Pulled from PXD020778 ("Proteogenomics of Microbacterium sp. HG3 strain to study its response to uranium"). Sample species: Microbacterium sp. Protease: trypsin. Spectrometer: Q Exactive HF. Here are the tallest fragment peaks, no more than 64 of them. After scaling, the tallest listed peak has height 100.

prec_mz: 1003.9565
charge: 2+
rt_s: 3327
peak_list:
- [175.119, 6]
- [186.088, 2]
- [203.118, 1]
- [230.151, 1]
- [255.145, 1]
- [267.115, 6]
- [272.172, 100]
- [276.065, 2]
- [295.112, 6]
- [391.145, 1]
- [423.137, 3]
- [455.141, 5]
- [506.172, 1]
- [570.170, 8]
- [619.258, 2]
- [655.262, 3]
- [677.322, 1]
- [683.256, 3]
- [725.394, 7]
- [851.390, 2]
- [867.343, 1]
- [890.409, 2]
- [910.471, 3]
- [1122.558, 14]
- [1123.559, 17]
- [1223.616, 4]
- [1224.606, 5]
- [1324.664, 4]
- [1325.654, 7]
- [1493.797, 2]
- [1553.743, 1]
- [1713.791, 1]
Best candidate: M(ox)FC(cam)DLTTPDGQPAVADPR
Est. probability: 75%
Alternative assignments: M(ox)FC(cam)DITTPDGQPAVADPR (25%)
I/L variants: identical fragment masses.
Precursor neutral mass: 2005.898 Da
Assigned peaks under the best match: y2 (272.172), y11+i (1123.559), y11 (1122.558), b4 (570.170), y7 (725.394), b2 (295.112), a2 (267.115), y1 (175.119), b3 (455.141), y12 (1223.616), y13 (1324.664), y9 (910.471), b5 (683.256), FC(cam)D internal (423.137), a5 (655.262), GQ internal (186.088), b5-CH4SO (619.258), C(cam)D internal (276.065), b4-CH4SO (506.172), y2-NH3 (255.145), b3-CH4SO (391.145), b7-H2O (867.343)